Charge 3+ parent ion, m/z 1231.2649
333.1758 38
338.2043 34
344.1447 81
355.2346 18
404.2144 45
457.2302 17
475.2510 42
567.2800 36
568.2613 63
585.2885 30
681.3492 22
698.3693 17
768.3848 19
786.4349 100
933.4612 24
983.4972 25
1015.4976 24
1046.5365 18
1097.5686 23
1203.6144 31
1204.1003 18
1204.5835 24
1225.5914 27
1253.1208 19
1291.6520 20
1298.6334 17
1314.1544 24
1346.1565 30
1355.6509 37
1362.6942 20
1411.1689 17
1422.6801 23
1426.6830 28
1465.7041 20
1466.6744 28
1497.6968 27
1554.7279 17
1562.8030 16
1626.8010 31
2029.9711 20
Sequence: QILDDLSSEGEVYNVFQQSLAGHDLM[+15.9949]PTLAAGEK - firm
Mods: oxidation on M26
Monoisotopic mass: 3690.7723 Da
Cleavages seen: 17 of 33
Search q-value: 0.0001
From protein: Nephrocystin 3-like N-terminal domain-containing protein (ASPBRDRAFT_162737, A0A1L9U5M6)
Residues: 1579-1612
What each peak is:
  333.1758 y3
  404.2144 y4
  475.2510 y5
  786.4349 y8
  933.4612 y9
  1046.5365 y10
  1298.6334 y12
  1355.6509 y13
  1426.6830 y14
  1626.8010 y16
  2029.9711 y19
  1015.4976 y19^2
  1203.6144 y22^2
  1253.1208 y23^2
  1346.1565 y25^2
  1497.6968 y28^2
  355.2346 b3
  585.2885 b5
  698.3693 b6
  1291.6520 y13-CH4SO
  1362.6942 y14-CH4SO
  1562.8030 y16-CH4SO
  983.4972 y19-CH4SO^2
  1314.1544 y25-CH4SO^2
  1465.7041 y28-CH4SO^2
  338.2043 b3-NH3
  567.2800 b5-H2O
  568.2613 b5-NH3
  681.3492 b6-NH3
  768.3848 b7-NH3
  1225.5914 precursor-NH3^3
  344.1447 internal-LDD
  457.2302 internal-ILDD

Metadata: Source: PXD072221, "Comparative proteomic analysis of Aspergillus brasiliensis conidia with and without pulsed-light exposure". Sample organism: Aspergillus brasiliensis CBS 101740. Conditions of this sample: strain: CBS 101740; material: conidia; treatment: untreated control; dose: 0 J/cm2. The peptides result from digestion with trypsin. Instrument | Q Exactive HF.